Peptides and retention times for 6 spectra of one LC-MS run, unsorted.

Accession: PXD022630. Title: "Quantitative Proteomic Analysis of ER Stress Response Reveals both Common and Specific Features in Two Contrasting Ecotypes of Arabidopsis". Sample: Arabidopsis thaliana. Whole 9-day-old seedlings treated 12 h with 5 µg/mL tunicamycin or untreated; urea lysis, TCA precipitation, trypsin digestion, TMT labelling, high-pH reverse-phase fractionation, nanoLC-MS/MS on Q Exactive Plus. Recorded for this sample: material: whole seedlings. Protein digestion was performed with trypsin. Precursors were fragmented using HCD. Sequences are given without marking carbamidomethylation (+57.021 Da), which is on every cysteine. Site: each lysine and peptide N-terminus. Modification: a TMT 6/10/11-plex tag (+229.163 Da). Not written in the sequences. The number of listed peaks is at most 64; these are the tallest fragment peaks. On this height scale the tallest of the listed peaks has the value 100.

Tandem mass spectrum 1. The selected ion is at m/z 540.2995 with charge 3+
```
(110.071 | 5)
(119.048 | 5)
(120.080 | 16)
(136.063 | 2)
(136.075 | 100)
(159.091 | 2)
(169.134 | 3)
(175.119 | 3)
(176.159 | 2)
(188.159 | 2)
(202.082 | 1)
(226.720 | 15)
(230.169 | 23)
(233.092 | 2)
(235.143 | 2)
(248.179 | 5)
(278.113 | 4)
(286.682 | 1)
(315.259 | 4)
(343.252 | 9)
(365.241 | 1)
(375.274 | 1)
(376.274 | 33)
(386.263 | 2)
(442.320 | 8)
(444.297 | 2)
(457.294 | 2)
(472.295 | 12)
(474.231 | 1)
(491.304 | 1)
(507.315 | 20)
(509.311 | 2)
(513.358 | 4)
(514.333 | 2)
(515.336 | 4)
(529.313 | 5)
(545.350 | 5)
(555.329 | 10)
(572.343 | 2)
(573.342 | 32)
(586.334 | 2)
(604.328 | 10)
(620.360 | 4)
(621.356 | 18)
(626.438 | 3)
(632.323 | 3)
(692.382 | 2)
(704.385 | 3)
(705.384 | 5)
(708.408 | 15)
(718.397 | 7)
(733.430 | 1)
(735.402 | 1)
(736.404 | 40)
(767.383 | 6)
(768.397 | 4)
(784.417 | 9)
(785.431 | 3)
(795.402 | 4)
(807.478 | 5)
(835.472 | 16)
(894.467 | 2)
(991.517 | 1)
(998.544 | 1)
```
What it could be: {"LETYVYNMK": "99%"}
Fragment annotation:
```
(110.071 | 5) [none]
(119.048 | 5) [none]
(120.080 | 16) [none]
(136.063 | 2) [none]
(136.075 | 100) [imm Y]
(159.091 | 2) [none]
(169.134 | 3) [none]
(175.119 | 3) [none]
(176.159 | 2) [none]
(188.159 | 2) [none]
(202.082 | 1) [none]
(226.720 | 15) [none]
(230.169 | 23) [tag ion]
(233.092 | 2) [none]
(235.143 | 2) [none]
(248.179 | 5) [none]
(278.113 | 4) [int YN]
(286.682 | 1) [none]
(315.259 | 4) [a1]
(343.252 | 9) [b1]
(365.241 | 1) [none]
(375.274 | 1) [none]
(376.274 | 33) [y1]
(386.263 | 2) [none]
(442.320 | 8) [none]
(444.297 | 2) [a2]
(457.294 | 2) [none]
(472.295 | 12) [b2]
(474.231 | 1) [none]
(491.304 | 1) [none]
(507.315 | 20) [y2]
(509.311 | 2) [none]
(513.358 | 4) [none]
(514.333 | 2) [none]
(515.336 | 4) [none]
(529.313 | 5) [none]
(545.350 | 5) [a3]
(555.329 | 10) [b3-H2O]
(572.343 | 2) [none]
(573.342 | 32) [b3]
(586.334 | 2) [none]
(604.328 | 10) [y3-NH3]
(620.360 | 4) [none]
(621.356 | 18) [y3]
(626.438 | 3) [none]
(632.323 | 3) [none]
(692.382 | 2) [none]
(704.385 | 3) [none]
(705.384 | 5) [none]
(708.408 | 15) [a4]
(718.397 | 7) [b4-H2O]
(733.430 | 1) [none]
(735.402 | 1) [none]
(736.404 | 40) [b4]
(767.383 | 6) [none]
(768.397 | 4) [none]
(784.417 | 9) [y4]
(785.431 | 3) [y4 isotope]
(795.402 | 4) [none]
(807.478 | 5) [a5]
(835.472 | 16) [b5]
(894.467 | 2) [none]
(991.517 | 1) [none]
(998.544 | 1) [none]
```
Recorded at 31.1 min

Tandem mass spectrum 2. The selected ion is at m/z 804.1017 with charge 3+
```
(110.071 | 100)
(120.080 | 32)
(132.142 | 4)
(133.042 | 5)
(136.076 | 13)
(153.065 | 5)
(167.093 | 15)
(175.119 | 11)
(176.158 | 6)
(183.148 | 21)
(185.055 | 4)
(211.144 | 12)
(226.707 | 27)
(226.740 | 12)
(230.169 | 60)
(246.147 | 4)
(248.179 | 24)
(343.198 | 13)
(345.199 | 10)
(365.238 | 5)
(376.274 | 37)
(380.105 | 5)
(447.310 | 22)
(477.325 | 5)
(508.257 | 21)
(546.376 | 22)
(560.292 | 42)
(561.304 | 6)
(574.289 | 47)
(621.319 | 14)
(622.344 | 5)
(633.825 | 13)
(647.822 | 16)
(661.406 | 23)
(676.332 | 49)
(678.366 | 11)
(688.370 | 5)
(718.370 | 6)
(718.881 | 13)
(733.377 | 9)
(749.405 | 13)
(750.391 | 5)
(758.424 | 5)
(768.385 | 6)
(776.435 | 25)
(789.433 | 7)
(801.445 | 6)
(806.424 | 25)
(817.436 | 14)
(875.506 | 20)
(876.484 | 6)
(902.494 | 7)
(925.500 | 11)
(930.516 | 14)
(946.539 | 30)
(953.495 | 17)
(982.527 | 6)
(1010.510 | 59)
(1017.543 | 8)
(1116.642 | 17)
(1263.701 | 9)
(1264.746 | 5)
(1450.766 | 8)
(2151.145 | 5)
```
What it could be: {"YDIGAGFGHFGIAVDDVAK": "90%"}
Fragment annotation:
```
(110.071 | 100) [imm H]
(120.080 | 32) [imm F]
(132.142 | 4) [none]
(133.042 | 5) [none]
(136.076 | 13) [imm Y]
(153.065 | 5) [none]
(167.093 | 15) [none]
(175.119 | 11) [none]
(176.158 | 6) [none]
(183.148 | 21) [none]
(185.055 | 4) [none]
(211.144 | 12) [none]
(226.707 | 27) [none]
(226.740 | 12) [none]
(230.169 | 60) [tag ion]
(246.147 | 4) [none]
(248.179 | 24) [none]
(343.198 | 13) [none]
(345.199 | 10) [none]
(365.238 | 5) [a1]
(376.274 | 37) [y1]
(380.105 | 5) [none]
(447.310 | 22) [y2]
(477.325 | 5) [none]
(508.257 | 21) [b2]
(546.376 | 22) [y3]
(560.292 | 42) [none]
(561.304 | 6) [none]
(574.289 | 47) [b9++]
(621.319 | 14) [none]
(622.344 | 5) [none]
(633.825 | 13) [none]
(647.822 | 16) [b10++]
(661.406 | 23) [y4]
(676.332 | 49) [b11++]
(678.366 | 11) [b4]
(688.370 | 5) [none]
(718.370 | 6) [none]
(718.881 | 13) [none]
(733.377 | 9) [none]
(749.405 | 13) [b5]
(750.391 | 5) [none]
(758.424 | 5) [y5-H2O]
(768.385 | 6) [b13++]
(776.435 | 25) [y5]
(789.433 | 7) [none]
(801.445 | 6) [none]
(806.424 | 25) [b6]
(817.436 | 14) [none]
(875.506 | 20) [y6]
(876.484 | 6) [none]
(902.494 | 7) [none]
(925.500 | 11) [a7]
(930.516 | 14) [none]
(946.539 | 30) [y7]
(953.495 | 17) [b7]
(982.527 | 6) [a8]
(1010.510 | 59) [b8]
(1017.543 | 8) [none]
(1116.642 | 17) [y9]
(1263.701 | 9) [y10]
(1264.746 | 5) [none]
(1450.766 | 8) [none]
(2151.145 | 5) [none]
```
Probably mixed in: DFEPVLSM[+15.9949]TPLN, charge 2, m/z 804.41; its peaks: y2 246.147, y3 343.198, b5 817.436, b6 930.516, b7 1017.543
Recorded at 39.0 min

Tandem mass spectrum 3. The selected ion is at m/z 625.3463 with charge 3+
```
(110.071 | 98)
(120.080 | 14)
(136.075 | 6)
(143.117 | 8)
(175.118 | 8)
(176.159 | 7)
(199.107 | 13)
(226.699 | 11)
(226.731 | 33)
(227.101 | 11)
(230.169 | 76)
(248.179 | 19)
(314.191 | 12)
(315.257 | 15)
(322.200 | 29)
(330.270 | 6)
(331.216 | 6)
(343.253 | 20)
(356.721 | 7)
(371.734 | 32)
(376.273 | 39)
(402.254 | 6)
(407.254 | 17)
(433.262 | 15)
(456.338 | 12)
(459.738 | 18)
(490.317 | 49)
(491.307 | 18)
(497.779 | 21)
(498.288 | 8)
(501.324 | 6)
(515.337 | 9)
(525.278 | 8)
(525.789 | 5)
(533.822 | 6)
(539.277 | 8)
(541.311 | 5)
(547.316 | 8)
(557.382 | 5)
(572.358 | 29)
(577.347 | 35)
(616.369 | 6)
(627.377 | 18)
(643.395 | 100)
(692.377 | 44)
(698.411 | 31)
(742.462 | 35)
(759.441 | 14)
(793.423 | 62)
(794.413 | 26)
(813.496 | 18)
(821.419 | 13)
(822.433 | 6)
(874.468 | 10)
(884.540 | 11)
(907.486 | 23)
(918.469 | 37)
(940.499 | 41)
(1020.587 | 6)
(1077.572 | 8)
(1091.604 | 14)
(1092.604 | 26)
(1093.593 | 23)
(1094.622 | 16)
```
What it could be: {"TALYDFHVAHGGK": "99%"}
Fragment annotation:
```
(110.071 | 98) [imm H]
(120.080 | 14) [imm F]
(136.075 | 6) [imm Y]
(143.117 | 8) [none]
(175.118 | 8) [none]
(176.159 | 7) [none]
(199.107 | 13) [none]
(226.699 | 11) [none]
(226.731 | 33) [none]
(227.101 | 11) [none]
(230.169 | 76) [tag ion]
(248.179 | 19) [none]
(314.191 | 12) [y4++]
(315.257 | 15) [none]
(322.200 | 29) [none]
(330.270 | 6) [none]
(331.216 | 6) [b1]
(343.253 | 20) [none]
(356.721 | 7) [none]
(371.734 | 32) [none]
(376.273 | 39) [y1]
(402.254 | 6) [b2]
(407.254 | 17) [none]
(433.262 | 15) [none]
(456.338 | 12) [none]
(459.738 | 18) [none]
(490.317 | 49) [y3]
(491.307 | 18) [none]
(497.779 | 21) [none]
(498.288 | 8) [none]
(501.324 | 6) [none]
(515.337 | 9) [b3]
(525.278 | 8) [none]
(525.789 | 5) [none]
(533.822 | 6) [none]
(539.277 | 8) [b7++]
(541.311 | 5) [y8++]
(547.316 | 8) [none]
(557.382 | 5) [none]
(572.358 | 29) [none]
(577.347 | 35) [none]
(616.369 | 6) [none]
(627.377 | 18) [y4]
(643.395 | 100) [none]
(692.377 | 44) [none]
(698.411 | 31) [y5]
(742.462 | 35) [none]
(759.441 | 14) [none]
(793.423 | 62) [b5]
(794.413 | 26) [b5 isotope]
(813.496 | 18) [none]
(821.419 | 13) [none]
(822.433 | 6) [none]
(874.468 | 10) [none]
(884.540 | 11) [none]
(907.486 | 23) [none]
(918.469 | 37) [none]
(940.499 | 41) [b6]
(1020.587 | 6) [none]
(1077.572 | 8) [b7]
(1091.604 | 14) [none]
(1092.604 | 26) [none]
(1093.593 | 23) [none]
(1094.622 | 16) [none]
```
Recorded at 17.4 min

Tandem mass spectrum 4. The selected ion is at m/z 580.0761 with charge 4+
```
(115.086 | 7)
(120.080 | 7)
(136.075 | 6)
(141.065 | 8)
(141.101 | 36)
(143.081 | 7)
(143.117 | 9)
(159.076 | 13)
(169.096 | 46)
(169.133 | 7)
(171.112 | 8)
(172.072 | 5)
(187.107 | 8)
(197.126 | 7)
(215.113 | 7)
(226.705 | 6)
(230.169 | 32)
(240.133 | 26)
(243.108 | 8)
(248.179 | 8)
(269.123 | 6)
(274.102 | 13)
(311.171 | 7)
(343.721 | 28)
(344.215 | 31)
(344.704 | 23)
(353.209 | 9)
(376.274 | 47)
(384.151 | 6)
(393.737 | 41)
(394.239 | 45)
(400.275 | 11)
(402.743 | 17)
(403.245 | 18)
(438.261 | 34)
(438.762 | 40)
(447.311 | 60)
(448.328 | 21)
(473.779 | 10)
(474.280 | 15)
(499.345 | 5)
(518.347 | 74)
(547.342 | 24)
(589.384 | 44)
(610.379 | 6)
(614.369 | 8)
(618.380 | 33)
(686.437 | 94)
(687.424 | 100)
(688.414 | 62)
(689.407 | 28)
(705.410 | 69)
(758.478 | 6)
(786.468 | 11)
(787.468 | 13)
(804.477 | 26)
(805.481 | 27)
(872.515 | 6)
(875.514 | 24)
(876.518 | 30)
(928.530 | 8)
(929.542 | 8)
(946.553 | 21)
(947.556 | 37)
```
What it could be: {"FAVASVAAVSADAGGGAPAAAK": "99%"}
Fragment annotation:
```
(115.086 | 7) [int AA-CO]
(120.080 | 7) [imm F]
(136.075 | 6) [none]
(141.065 | 8) [int AS-H2O]
(141.101 | 36) [int AP-CO]
(143.081 | 7) [int AA]
(143.117 | 9) [int AV-CO]
(159.076 | 13) [int AS]
(169.096 | 46) [int AP]
(169.133 | 7) [none]
(171.112 | 8) [int AV]
(172.072 | 5) [int GGG]
(187.107 | 8) [int SV]
(197.126 | 7) [none]
(215.113 | 7) [none]
(226.705 | 6) [none]
(230.169 | 32) [tag ion]
(240.133 | 26) [int APA]
(243.108 | 8) [int AGGG]
(248.179 | 8) [none]
(269.123 | 6) [none]
(274.102 | 13) [int SAD]
(311.171 | 7) [int APAA]
(343.721 | 28) [y5++]
(344.215 | 31) [none]
(344.704 | 23) [none]
(353.209 | 9) [none]
(376.274 | 47) [y1]
(384.151 | 6) [none]
(393.737 | 41) [none]
(394.239 | 45) [none]
(400.275 | 11) [none]
(402.743 | 17) [none]
(403.245 | 18) [none]
(438.261 | 34) [none]
(438.762 | 40) [none]
(447.311 | 60) [y2]
(448.328 | 21) [none]
(473.779 | 10) [none]
(474.280 | 15) [none]
(499.345 | 5) [none]
(518.347 | 74) [y3]
(547.342 | 24) [b3]
(589.384 | 44) [y4]
(610.379 | 6) [none]
(614.369 | 8) [none]
(618.380 | 33) [b4]
(686.437 | 94) [y5]
(687.424 | 100) [none]
(688.414 | 62) [none]
(689.407 | 28) [none]
(705.410 | 69) [b5]
(758.478 | 6) [none]
(786.468 | 11) [b6-H2O]
(787.468 | 13) [none]
(804.477 | 26) [b6]
(805.481 | 27) [b6 isotope]
(872.515 | 6) [none]
(875.514 | 24) [b7]
(876.518 | 30) [none]
(928.530 | 8) [y9]
(929.542 | 8) [y9 isotope]
(946.553 | 21) [b8]
(947.556 | 37) [none]
```
Recorded at 33.1 min

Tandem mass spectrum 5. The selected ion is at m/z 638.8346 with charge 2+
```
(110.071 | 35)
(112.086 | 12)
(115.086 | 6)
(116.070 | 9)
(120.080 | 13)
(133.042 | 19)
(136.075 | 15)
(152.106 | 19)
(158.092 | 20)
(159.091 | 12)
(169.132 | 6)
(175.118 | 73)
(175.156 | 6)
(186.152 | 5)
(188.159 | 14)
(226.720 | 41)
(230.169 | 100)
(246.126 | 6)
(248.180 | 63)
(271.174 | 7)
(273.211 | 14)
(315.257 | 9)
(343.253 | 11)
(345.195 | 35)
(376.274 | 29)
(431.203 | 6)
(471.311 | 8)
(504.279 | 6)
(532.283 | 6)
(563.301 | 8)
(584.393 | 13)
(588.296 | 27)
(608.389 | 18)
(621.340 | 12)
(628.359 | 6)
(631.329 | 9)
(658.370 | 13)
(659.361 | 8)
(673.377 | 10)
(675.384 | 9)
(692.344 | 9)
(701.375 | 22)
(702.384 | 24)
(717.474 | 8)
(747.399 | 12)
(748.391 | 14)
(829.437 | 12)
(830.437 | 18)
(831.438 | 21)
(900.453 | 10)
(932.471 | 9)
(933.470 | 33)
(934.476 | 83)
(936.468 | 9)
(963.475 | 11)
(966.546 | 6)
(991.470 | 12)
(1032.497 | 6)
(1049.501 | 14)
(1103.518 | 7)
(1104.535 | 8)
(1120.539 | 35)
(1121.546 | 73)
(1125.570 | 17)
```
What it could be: {"DWGLQCLR": "99%"}
Fragment annotation:
```
(110.071 | 35) [none]
(112.086 | 12) [imm R-NH3]
(115.086 | 6) [none]
(116.070 | 9) [none]
(120.080 | 13) [none]
(133.042 | 19) [imm C(cam)]
(136.075 | 15) [none]
(152.106 | 19) [none]
(158.092 | 20) [y1-NH3]
(159.091 | 12) [imm W]
(169.132 | 6) [none]
(175.118 | 73) [y1]
(175.156 | 6) [none]
(186.152 | 5) [none]
(188.159 | 14) [none]
(226.720 | 41) [none]
(230.169 | 100) [tag ion]
(246.126 | 6) [none]
(248.180 | 63) [none]
(271.174 | 7) [y2-NH3]
(273.211 | 14) [none]
(315.257 | 9) [none]
(343.253 | 11) [none]
(345.195 | 35) [b1]
(376.274 | 29) [none]
(431.203 | 6) [y3-NH3]
(471.311 | 8) [none]
(504.279 | 6) [none]
(532.283 | 6) [none]
(563.301 | 8) [none]
(584.393 | 13) [none]
(588.296 | 27) [b3]
(608.389 | 18) [none]
(621.340 | 12) [none]
(628.359 | 6) [none]
(631.329 | 9) [none]
(658.370 | 13) [none]
(659.361 | 8) [none]
(673.377 | 10) [a4]
(675.384 | 9) [none]
(692.344 | 9) [none]
(701.375 | 22) [b4]
(702.384 | 24) [none]
(717.474 | 8) [none]
(747.399 | 12) [none]
(748.391 | 14) [none]
(829.437 | 12) [b5]
(830.437 | 18) [none]
(831.438 | 21) [none]
(900.453 | 10) [none]
(932.471 | 9) [y7]
(933.470 | 33) [none]
(934.476 | 83) [none]
(936.468 | 9) [none]
(963.475 | 11) [none]
(966.546 | 6) [none]
(991.470 | 12) [none]
(1032.497 | 6) [none]
(1049.501 | 14) [none]
(1103.518 | 7) [none]
(1104.535 | 8) [none]
(1120.539 | 35) [none]
(1121.546 | 73) [none]
(1125.570 | 17) [none]
```
Recorded at 26.9 min

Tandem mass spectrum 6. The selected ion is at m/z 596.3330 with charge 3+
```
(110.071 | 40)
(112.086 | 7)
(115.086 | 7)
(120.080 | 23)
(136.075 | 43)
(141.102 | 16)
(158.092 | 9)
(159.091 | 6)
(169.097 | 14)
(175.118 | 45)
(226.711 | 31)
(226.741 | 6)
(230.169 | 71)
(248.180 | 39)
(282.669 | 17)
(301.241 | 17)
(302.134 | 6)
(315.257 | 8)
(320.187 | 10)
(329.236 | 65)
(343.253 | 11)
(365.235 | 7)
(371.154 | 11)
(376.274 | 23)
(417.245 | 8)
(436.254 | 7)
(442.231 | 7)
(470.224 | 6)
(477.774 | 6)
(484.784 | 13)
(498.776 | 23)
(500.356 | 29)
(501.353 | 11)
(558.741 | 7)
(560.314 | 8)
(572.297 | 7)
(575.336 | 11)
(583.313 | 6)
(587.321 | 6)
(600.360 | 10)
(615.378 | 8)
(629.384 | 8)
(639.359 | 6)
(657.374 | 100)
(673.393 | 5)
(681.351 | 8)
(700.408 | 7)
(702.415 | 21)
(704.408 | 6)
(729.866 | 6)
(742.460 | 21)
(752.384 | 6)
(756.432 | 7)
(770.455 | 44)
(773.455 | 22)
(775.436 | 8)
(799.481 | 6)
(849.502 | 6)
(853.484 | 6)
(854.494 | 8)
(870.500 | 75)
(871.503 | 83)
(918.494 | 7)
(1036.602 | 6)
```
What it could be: {"VPSSGLM[+15.9949]PASDVLIR": "99%"}
Fragment annotation:
```
(110.071 | 40) [none]
(112.086 | 7) [imm R-NH3]
(115.086 | 7) [none]
(120.080 | 23) [none]
(136.075 | 43) [none]
(141.102 | 16) [int PA-CO]
(158.092 | 9) [y1-NH3]
(159.091 | 6) [none]
(169.097 | 14) [int PA]
(175.118 | 45) [y1]
(226.711 | 31) [none]
(226.741 | 6) [none]
(230.169 | 71) [tag ion]
(248.180 | 39) [none]
(282.669 | 17) [none]
(301.241 | 17) [a1]
(302.134 | 6) [int SDV]
(315.257 | 8) [none]
(320.187 | 10) [none]
(329.236 | 65) [b1]
(343.253 | 11) [none]
(365.235 | 7) [none]
(371.154 | 11) [int PASD]
(376.274 | 23) [none]
(417.245 | 8) [none]
(436.254 | 7) [none]
(442.231 | 7) [int PSSGL]
(470.224 | 6) [int PASDV]
(477.774 | 6) [none]
(484.784 | 13) [none]
(498.776 | 23) [none]
(500.356 | 29) [y4]
(501.353 | 11) [y4 isotope]
(558.741 | 7) [none]
(560.314 | 8) [none]
(572.297 | 7) [none]
(575.336 | 11) [none]
(583.313 | 6) [int PASDVL]
(587.321 | 6) [none]
(600.360 | 10) [b4]
(615.378 | 8) [y5]
(629.384 | 8) [a5]
(639.359 | 6) [b5-H2O]
(657.374 | 100) [b5]
(673.393 | 5) [none]
(681.351 | 8) [y13++]
(700.408 | 7) [none]
(702.415 | 21) [y6]
(704.408 | 6) [none]
(729.866 | 6) [y14++]
(742.460 | 21) [a6]
(752.384 | 6) [none]
(756.432 | 7) [y7-NH3]
(770.455 | 44) [b6]
(773.455 | 22) [y7]
(775.436 | 8) [none]
(799.481 | 6) [none]
(849.502 | 6) [none]
(853.484 | 6) [y8-NH3]
(854.494 | 8) [none]
(870.500 | 75) [y8]
(871.503 | 83) [y8 isotope]
(918.494 | 7) [none]
(1036.602 | 6) [none]
```
Recorded at 30.4 min